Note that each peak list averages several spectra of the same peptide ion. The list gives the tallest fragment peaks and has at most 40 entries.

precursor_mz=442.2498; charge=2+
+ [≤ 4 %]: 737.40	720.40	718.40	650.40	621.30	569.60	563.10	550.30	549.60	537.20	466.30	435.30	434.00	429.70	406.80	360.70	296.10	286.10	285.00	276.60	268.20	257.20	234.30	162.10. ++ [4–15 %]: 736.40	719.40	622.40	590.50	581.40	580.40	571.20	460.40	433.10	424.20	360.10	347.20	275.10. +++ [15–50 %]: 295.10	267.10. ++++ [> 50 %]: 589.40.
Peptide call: FFEIISK 99%
Modified residues: none | Theoretical neutral mass: 882.4851 Da
Marked peaks: 589.40 y5, 267.10 a2, 295.10 b2, 590.50 y5 M+1, 736.40 y6, 460.40 y4, 719.40 b6-H2O or y6-NH3, 433.10 parent-H2O++, 424.20 b3, 347.20 y3, 622.40 a5, 737.40 b6, 234.30 y2, 718.40 y6-H2O, 650.40 b5

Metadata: The sample was sourced from Schizosaccharomyces pombe. Fragmentation: CID. MS2 resolution: low (0.5 m/z tolerance).